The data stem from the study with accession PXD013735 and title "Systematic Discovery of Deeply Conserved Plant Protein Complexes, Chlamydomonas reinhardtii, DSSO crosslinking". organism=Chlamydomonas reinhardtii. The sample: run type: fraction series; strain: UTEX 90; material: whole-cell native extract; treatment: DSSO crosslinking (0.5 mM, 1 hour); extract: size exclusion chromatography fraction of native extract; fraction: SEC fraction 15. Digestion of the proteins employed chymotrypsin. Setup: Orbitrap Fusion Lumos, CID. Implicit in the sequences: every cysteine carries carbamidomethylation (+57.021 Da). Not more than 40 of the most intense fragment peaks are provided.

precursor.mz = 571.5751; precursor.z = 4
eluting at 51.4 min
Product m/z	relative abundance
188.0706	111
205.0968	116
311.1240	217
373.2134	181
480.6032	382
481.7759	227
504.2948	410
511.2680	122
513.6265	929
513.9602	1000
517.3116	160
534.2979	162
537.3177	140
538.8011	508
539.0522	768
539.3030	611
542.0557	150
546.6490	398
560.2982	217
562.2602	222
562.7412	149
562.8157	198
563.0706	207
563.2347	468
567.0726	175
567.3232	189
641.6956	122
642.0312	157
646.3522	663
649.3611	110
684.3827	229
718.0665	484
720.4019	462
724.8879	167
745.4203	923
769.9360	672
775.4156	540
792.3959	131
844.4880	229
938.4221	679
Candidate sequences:
1. RTKLAEQAAKAEAAVVERQTL (0.90)
Calculated monoisotopic mass: 2282.2706 Da
Share of listed intensity explained: 53%
Backbone bonds with an ion: 8 of 20
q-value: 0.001
Protein: Uncharacterized protein (CHLRE_17g707900v5, A8IR98)
Species: Chlamydomonas reinhardtii
Marked peaks:
373.2134	y6^2+
480.6032	b14^3+
513.6265	b15^3+
513.9602	b15^3+ 13C
517.3116	y4
546.6490	b16^3+
567.0726	parent-H2O^4+
567.3232	parent-NH3^4+
641.6956	b18^3+
642.0312	b18^3+ 13C
646.3522	y5
649.3611	b12^2+
684.3827	b19^3+
718.0665	b20^3+
720.4019	b14^2+
745.4203	y6
769.9360	b15^2+
844.4880	y7